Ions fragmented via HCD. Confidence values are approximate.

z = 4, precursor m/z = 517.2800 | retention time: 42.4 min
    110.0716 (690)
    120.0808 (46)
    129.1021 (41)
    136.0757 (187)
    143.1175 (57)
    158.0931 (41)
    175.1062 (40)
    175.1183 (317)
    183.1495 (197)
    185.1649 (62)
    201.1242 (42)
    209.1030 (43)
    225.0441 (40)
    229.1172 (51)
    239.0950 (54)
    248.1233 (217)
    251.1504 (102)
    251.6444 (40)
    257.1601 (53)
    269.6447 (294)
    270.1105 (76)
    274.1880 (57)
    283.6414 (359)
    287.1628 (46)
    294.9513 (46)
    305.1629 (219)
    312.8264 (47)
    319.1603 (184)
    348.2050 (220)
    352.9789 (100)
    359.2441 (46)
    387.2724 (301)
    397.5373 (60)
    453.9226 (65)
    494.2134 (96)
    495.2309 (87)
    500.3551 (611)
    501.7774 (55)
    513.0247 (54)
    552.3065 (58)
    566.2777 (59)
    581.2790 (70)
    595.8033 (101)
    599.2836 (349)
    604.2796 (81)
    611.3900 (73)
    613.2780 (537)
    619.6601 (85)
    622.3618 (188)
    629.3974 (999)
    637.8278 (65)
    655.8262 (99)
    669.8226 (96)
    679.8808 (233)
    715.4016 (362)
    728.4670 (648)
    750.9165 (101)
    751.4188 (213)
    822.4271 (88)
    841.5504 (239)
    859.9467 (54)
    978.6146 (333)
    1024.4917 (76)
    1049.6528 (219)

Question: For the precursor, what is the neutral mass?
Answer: Neutral mass = 4 × (m/z − 1.00728) = 2065.091 Da.

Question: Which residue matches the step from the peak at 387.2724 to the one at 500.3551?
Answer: Gap: 113.0827 | Match: leucine or isoleucine (L/I) | Residue mass: 113.0841

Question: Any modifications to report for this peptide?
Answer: Yes, as follows: oxidation on M4.

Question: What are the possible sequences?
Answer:
1) PLHM(+15.99)AAADGHAHIVELLVR - 99%

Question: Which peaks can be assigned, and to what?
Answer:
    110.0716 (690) Imm-H
    120.0808 (46) unassigned
    129.1021 (41) unassigned
    136.0757 (187) unassigned
    143.1175 (57) unassigned
    158.0931 (41) y1-NH3
    175.1062 (40) unassigned
    175.1183 (317) y1
    183.1495 (197) a2
    185.1649 (62) unassigned
    201.1242 (42) int(VE-CO)
    209.1030 (43) int(HA)
    225.0441 (40) unassigned
    229.1172 (51) int(VE)
    239.0950 (54) unassigned
    248.1233 (217) b4^2
    251.1504 (102) int(LH)
    251.6444 (40) unassigned
    257.1601 (53) y2-NH3
    269.6447 (294) unassigned
    270.1105 (76) unassigned
    274.1880 (57) y2
    283.6414 (359) b5^2
    287.1628 (46) unassigned
    294.9513 (46) unassigned
    305.1629 (219) unassigned
    312.8264 (47) unassigned
    319.1603 (184) b6^2
    348.2050 (220) b3
    352.9789 (100) unassigned
    359.2441 (46) unassigned
    387.2724 (301) y3
    397.5373 (60) unassigned
    453.9226 (65) unassigned
    494.2134 (96) unassigned
    495.2309 (87) unassigned
    500.3551 (611) y4
    501.7774 (55) unassigned
    513.0247 (54) precursor-NH3^4
    552.3065 (58) unassigned
    566.2777 (59) b5
    581.2790 (70) unassigned
    595.8033 (101) unassigned
    599.2836 (349) unassigned
    604.2796 (81) b12-H2O^2
    611.3900 (73) y5-H2O
    613.2780 (537) b12^2
    619.6601 (85) unassigned
    622.3618 (188) y11^2
    629.3974 (999) y5
    637.8278 (65) unassigned
    655.8262 (99) unassigned
    669.8226 (96) b13^2
    679.8808 (233) y12^2
    715.4016 (362) y13^2
    728.4670 (648) y6
    750.9165 (101) y14^2
    751.4188 (213) unassigned
    822.4271 (88) unassigned
    841.5504 (239) y7
    859.9467 (54) y16^2
    978.6146 (333) y8
    1024.4917 (76) b11-CH4SO
    1049.6528 (219) y9

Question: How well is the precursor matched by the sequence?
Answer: We calculate m/z 517.2796, so the error is +0.9 ppm.

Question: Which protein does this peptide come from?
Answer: GA-binding protein subunit beta-2 (GABPB2, Q8TAK5), residues 74 to 92.

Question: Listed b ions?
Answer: b3, b4, b5, b6, b12 and b13.

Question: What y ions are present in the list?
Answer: y1, y2, y3, y4, y5, y6, y7, y8, y9, y11, y12, y13, y14 and y16.